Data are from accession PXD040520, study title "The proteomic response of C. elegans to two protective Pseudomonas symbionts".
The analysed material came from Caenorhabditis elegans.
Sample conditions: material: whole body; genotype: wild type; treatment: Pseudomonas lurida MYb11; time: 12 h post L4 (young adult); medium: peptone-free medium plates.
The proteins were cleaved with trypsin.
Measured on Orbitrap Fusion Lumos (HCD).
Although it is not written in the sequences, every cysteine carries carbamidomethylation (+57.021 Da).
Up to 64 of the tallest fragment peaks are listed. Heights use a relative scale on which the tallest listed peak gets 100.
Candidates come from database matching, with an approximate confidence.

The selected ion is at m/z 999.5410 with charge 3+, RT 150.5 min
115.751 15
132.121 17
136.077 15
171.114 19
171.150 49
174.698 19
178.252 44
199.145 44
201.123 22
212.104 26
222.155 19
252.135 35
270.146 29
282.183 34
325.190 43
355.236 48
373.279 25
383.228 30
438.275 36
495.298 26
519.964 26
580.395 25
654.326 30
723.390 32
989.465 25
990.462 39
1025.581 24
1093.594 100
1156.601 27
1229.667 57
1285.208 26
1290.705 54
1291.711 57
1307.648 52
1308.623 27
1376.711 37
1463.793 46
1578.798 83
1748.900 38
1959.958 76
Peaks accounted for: 171.150 (a2), 199.145 (b2), 212.104 (int. PGG), 252.135 (int. PTA-H2O), 270.146 (int. PTA), 282.183 (b3-H2O), 325.190 (int. LPGG), 373.279 (y3), 383.228 (int. PTAL), 438.275 (int. PGGLI), 495.298 (int. PGGLIG), 723.390 (y14-H2O++), 1025.581 (y10), 1093.594 (y22++), 1229.667 (y12), 1463.793 (y14), 1578.798 (y15), 1748.900 (y17)
Best candidate: VVTEPTALPGGLIGIN[+0.9840]SFGFGGSNTHVILK (confidence 90%)
Elemental formula: C137H218N34O41
Intensity explained: 51%
Bond coverage: 8 of 29
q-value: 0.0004
Precursor neutral mass: 2995.601 Da